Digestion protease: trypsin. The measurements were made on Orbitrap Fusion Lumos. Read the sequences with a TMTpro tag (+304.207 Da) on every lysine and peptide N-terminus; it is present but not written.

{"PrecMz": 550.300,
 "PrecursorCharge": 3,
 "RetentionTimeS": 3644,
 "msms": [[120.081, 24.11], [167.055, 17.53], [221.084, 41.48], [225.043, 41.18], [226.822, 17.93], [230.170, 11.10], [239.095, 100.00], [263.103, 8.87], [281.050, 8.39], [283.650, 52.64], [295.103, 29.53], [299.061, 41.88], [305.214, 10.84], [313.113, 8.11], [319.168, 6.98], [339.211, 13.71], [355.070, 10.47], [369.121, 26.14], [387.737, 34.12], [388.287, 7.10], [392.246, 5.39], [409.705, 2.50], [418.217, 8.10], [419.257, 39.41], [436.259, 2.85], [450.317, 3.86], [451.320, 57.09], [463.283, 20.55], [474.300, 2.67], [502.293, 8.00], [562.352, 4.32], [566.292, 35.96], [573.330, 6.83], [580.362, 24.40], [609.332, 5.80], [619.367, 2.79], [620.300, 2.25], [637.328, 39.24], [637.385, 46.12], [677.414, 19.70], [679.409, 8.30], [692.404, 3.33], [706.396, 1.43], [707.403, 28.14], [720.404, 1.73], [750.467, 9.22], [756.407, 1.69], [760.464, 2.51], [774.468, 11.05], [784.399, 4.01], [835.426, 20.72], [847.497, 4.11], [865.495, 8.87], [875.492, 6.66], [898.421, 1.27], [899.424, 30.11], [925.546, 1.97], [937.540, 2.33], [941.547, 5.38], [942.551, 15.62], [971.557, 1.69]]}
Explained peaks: 451.320 y1; 580.362 y2; 637.385 y3; 750.467 y4; 865.495 y5; 419.257 b1; 566.292 b2; 637.328 b3; 784.399 b4; 899.424 b5; 562.352 y2-H2O; 619.367 y3-H2O; 502.293 b2-CH4SO; 573.330 b3-CH4SO; 620.300 b3-NH3; 720.404 b4-CH4SO; 835.426 b5-CH4SO; 609.332 a3; 756.407 a4; 120.081 immonium F; 305.214 tag ion
Ranking:
1) NM[Oxidation]AFDLGEK [confident, 99%]
Formula: C60[13C]14H119N13[15N]4O22S; Theoretical neutral mass: 1647.8787 Da
Further peaks fit a co-eluting peptide: SAPFPAPPEK/3 at m/z 550.32, with 463.283 b2; 677.414 y3; 707.403 b4; 774.468 y4; 875.492 b6; 942.551 y6